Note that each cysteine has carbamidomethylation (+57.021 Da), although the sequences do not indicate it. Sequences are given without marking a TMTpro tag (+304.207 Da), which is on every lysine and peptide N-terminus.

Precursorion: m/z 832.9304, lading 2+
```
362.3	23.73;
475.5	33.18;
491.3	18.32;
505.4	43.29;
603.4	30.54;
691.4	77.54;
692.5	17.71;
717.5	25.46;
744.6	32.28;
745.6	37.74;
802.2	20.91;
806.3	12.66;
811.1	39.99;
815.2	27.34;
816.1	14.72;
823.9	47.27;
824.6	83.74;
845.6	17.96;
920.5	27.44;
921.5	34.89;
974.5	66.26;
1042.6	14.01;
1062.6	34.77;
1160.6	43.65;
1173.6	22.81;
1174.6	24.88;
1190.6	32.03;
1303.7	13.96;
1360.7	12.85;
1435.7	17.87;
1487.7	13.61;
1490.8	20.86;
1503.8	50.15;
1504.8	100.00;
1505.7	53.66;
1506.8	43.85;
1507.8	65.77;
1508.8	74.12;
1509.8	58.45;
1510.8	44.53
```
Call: GIQNQEGETTGAR (prob. 99%)
Modified residues: only the fixed ones
Elemental formula: C61[13C]7H114N20[15N]2O26
Theoretical neutral mass: 1663.8450 Da
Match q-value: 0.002
Protein: BTB/POZ domain-containing protein 8 (Btbd8, D4A0X3)
Order not shown by the fragments: G7-E8, T9-A12
Peak labels:
mz,ion
505.4,y(5)
691.4,y(7)
1062.6,y(10)
1190.6,y(11)
1303.7,y(12)
362.3,b(1)
475.5,b(2)
603.4,b(3)
717.5,b(4)
845.6,b(5)
974.5,b(6)
1160.6,b(8)
1490.8,b(12)
1173.6,y(11)-NH3
823.9,parent-H2O++
692.5,y(7) M+1

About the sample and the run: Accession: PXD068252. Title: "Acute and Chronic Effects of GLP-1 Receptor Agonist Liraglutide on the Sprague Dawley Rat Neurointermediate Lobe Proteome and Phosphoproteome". Species: Rattus norvegicus. Conditions of this sample: material: neurointermediate lobe of pituitary; strain: Sprague Dawley; fraction: 10. Proteolytic enzyme: trypsin. Peptides were fragmented with CID and the spectra were recorded on Orbitrap Fusion Lumos. MS2 resolution: low (0.5 m/z tolerance).